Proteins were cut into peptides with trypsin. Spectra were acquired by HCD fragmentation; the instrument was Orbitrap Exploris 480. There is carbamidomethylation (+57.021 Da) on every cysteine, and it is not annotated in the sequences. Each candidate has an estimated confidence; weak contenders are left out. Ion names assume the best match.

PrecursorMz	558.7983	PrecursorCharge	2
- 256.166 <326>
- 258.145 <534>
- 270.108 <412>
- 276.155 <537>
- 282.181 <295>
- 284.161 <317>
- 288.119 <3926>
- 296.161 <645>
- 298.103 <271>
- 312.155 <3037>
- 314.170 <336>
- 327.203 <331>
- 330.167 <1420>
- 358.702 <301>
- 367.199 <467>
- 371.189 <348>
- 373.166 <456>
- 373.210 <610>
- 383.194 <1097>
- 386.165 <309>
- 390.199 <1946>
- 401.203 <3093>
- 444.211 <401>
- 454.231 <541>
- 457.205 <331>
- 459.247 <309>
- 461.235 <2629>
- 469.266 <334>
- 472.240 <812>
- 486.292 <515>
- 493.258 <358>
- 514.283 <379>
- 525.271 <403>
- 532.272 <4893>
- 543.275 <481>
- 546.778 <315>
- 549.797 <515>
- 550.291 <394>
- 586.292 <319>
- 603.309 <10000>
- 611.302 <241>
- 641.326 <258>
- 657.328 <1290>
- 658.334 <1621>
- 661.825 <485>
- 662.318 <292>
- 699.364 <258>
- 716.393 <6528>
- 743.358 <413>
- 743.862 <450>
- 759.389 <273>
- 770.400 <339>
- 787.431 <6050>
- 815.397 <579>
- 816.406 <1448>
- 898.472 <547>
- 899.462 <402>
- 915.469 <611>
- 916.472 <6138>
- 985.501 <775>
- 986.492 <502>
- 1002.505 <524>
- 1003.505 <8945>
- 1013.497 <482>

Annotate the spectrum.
{"603.309": "y(6)", "1003.505": "y(10)", "716.393": "y(7)", "916.472": "y(9)", "787.431": "y(8)", "532.272": "y(5)", "288.119": "internal SEA", "401.203": "b(4)", "312.155": "b(3)-H2O", "461.235": "y(4)", "390.199": "y(3)", "330.167": "b(3)", "383.194": "b(4)-H2O", "985.501": "y(10)-H2O", "296.161": "internal EAL-H2O", "373.210": "a(4)", "276.155": "y(2)", "258.145": "y(2)-H2O", "549.797": "parent-H2O^2", "486.292": "a(5)", "270.108": "internal SEA-H2O", "444.211": "y(4)-NH3", "514.283": "b(5)", "770.400": "y(8)-NH3", "314.170": "internal EAL", "327.203": "internal ALAA", "256.166": "internal ALA", "386.165": "internal AANE", "358.702": "y(7)^2", "699.364": "y(7)-NH3"}

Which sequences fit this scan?
ISEALAAANEK, confident

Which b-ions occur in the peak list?
b3, b4 and b5.

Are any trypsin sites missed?
No, none.

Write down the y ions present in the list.
y2, y3, y4, y5, y6, y7, y8, y9 and y10.